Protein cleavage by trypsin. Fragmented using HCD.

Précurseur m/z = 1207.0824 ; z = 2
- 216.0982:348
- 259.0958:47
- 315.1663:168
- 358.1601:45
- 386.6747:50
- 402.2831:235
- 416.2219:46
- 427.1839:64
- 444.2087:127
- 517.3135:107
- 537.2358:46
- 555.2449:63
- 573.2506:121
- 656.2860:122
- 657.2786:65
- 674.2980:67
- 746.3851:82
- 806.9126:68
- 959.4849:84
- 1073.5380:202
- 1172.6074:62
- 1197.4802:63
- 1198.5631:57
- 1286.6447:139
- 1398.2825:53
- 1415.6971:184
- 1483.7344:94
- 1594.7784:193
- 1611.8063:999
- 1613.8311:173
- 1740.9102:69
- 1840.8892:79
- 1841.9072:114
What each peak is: 402.2831 -> y(3) +VRK; 517.3135 -> y(4) +D; 746.3851 -> y(6) +ND; 959.4849 -> y(8) +NV; 1073.5380 -> y(9) +N; 1172.6074 -> y(10) +V; 1286.6447 -> y(11) +N; 1415.6971 -> y(12) +E; 1611.8063 -> y(14) +PV; 216.0982 -> b(2) +TN; 315.1663 -> b(3) +V; 444.2087 -> b(4) +E; 573.2506 -> b(5) +E; 674.2980 -> b(6) +T; 1594.7784 -> y(14)-NH3; 427.1839 -> b(4)-NH3; 555.2449 -> b(5)-H2O; 656.2860 -> b(6)-H2O; 657.2786 -> b(6)-NH3; 1198.5631 -> prec-NH3 2+; 358.1601 -> int VEE
Match: TNVEETQPVENVNNVNDDVRK
Match confidence: 99%
Modified residues: none; Molecular formula: C98H161N31O40; Calculated mass: 2412.1517 Da; Precursor mass error: -0.6 ppm; Bond coverage: 14 of 20; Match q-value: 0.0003; Measured neutral mass: 2412.150 Da; Order not fixed by the main ion series: T1-N2, P8-V9, N14-V15, N16-D17, V19-K21